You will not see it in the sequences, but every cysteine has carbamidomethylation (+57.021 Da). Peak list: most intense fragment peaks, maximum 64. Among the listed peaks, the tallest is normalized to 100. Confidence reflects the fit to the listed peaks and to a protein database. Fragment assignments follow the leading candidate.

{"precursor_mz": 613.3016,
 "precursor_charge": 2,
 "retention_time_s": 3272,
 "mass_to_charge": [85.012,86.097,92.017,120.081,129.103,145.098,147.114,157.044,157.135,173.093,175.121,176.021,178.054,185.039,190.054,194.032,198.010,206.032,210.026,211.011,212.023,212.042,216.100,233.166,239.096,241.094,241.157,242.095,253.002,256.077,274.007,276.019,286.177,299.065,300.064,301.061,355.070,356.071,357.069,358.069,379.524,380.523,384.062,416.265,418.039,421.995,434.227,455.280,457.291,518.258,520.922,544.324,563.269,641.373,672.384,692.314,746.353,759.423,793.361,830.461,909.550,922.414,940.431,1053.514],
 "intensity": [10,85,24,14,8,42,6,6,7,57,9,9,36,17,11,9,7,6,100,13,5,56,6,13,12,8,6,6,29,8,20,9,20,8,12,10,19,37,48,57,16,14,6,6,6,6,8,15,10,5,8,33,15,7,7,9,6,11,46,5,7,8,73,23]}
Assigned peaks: y1+ (147.114), y4+ (434.227), y5+ (563.269), y6+ (692.314), y7+ (793.361), y8+ (940.431), y9+ (1053.514), b2+ (173.093), b3+ (286.177), y1-H2O+ (129.103), y8-H2O+ (922.414), y9-H2O++ (518.258), a2+ (145.098), imm(L/I) (86.097), imm(F) (120.081)
Plausible peptides:
* TAIFTEEGTEK, 99%
Monoisotopic mass: 1224.5874 Da
Error: +1.0 ppm
Explained intensity: 34%
Backbone bonds with an ion: 7 of 10
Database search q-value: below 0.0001
Residues whose order the peaks leave open: T1-A2, G8-E10

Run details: Digestion was done with trypsin. Source instrument: Q Exactive.